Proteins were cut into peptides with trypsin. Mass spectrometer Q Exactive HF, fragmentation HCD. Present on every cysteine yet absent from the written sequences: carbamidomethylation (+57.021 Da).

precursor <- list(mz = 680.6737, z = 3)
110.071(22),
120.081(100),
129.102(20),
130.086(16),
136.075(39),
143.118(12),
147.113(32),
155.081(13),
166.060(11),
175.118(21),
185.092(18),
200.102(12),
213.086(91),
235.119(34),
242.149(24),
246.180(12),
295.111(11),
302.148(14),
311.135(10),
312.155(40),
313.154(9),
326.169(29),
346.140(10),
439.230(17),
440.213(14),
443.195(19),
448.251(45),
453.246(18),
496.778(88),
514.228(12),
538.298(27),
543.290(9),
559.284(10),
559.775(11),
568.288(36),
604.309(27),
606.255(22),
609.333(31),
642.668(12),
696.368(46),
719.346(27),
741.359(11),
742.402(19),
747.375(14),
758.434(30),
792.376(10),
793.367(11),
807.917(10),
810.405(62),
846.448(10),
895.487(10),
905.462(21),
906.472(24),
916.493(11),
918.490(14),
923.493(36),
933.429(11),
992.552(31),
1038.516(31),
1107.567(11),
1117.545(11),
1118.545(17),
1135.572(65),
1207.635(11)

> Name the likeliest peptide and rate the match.
  IQAQYPGFPDLNSAVTYR (0.90)

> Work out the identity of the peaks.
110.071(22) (?),
120.081(100) (immonium F),
129.102(20) (?),
130.086(16) (?),
136.075(39) (immonium Y),
143.118(12) (?),
147.113(32) (?),
155.081(13) (PG internal),
166.060(11) (?),
175.118(21) (y1),
185.092(18) (PD-CO internal),
200.102(12) (QA internal),
213.086(91) (PD internal),
235.119(34) (?),
242.149(24) (b2),
246.180(12) (?),
295.111(11) (?),
302.148(14) (PGF internal),
311.135(10) (?),
312.155(40) (?),
313.154(9) (?),
326.169(29) (PDL internal),
346.140(10) (?),
439.230(17) (y3),
440.213(14) (PDLN internal),
443.195(19) (?),
448.251(45) (?),
453.246(18) (y8-H2O²⁺),
496.778(88) (?),
514.228(12) (PGFPD internal),
538.298(27) (y4),
543.290(9) (?),
559.284(10) (y10-H2O²⁺),
559.775(11) (y10-NH3²⁺),
568.288(36) (y10²⁺),
604.309(27) (b5),
606.255(22) (?),
609.333(31) (y5),
642.668(12) (?),
696.368(46) (y6),
719.346(27) (?),
741.359(11) (b7-NH3),
742.402(19) (?),
747.375(14) (?),
758.434(30) (?),
792.376(10) (?),
793.367(11) (?),
807.917(10) (?),
810.405(62) (y7),
846.448(10) (?),
895.487(10) (?),
905.462(21) (b8),
906.472(24) (y8-NH3),
916.493(11) (?),
918.490(14) (?),
923.493(36) (y8),
933.429(11) (?),
992.552(31) (?),
1038.516(31) (y9),
1107.567(11) (?),
1117.545(11) (b10),
1118.545(17) (y10-NH3),
1135.572(65) (y10),
1207.635(11) (?)

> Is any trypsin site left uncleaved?
No missed cleavages.